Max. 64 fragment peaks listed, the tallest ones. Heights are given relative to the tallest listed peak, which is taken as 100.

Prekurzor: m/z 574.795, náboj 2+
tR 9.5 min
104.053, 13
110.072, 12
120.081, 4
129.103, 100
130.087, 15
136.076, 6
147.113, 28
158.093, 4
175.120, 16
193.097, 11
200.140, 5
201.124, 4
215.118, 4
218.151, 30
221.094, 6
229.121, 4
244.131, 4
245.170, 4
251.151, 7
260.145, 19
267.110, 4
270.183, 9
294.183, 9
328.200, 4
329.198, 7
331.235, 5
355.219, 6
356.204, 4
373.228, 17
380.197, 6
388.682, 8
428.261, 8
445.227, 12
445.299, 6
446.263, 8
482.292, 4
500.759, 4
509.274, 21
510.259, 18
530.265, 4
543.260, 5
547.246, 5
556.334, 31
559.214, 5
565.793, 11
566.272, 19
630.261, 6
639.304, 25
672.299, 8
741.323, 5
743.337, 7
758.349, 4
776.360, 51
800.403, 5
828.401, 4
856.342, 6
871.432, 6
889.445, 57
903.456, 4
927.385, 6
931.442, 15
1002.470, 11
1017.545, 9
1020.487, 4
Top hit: MKLHEYEAK - 99%
Modifications: none
Elemental formula: C51H81N13O15S
Monoisotopic mass: 1147.5696 Da
Bond coverage: 7 of 8
Species: Methanococcus maripaludis
Neutral mass: 1147.575 Da
Order not shown by the fragments: Y6-E7
Peak labels: y_1 = 147.113 | y_2 = 218.151 | y_4 = 510.259 | y_5 = 639.304 | y_6 = 776.360 | y_6++ = 388.682 | y_7 = 889.445 | y_7++ = 445.227 | y_8 = 1017.545 | y_8++ = 509.274 | b_2 = 260.145 | b_3 = 373.228 | b_7 = 931.442 | b_8 = 1002.470 | y_1-H2O = 129.103 | y_1-NH3 = 130.087 | y_2-H2O = 200.140 | y_2-NH3 = 201.124 | y_6-H2O = 758.349 | y_7-H2O = 871.432 | y_8-NH3++ = 500.759 | b_3-H2O = 355.219 | b_3-NH3 = 356.204 | p-H2O++ = 565.793 | internal LH = 251.151 | internal HE = 267.110 | internal LHE = 380.197 | internal LHEY = 543.260 | internal HEYE = 559.214 | Imm-M = 104.053 | Imm-H = 110.072 | Imm-Y = 136.076

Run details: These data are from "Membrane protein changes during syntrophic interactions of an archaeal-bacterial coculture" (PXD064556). The study's record names Nitratidesulfovibrio vulgaris str. Hildenborough and Methanococcus maripaludis S2. The sample: material: whole cells; medium: CCMA medium, anaerobic, 37 °C; time: stationary phase. Enzyme: trypsin. Instrument used: Orbitrap Exploris 480. Fragmentation used: HCD.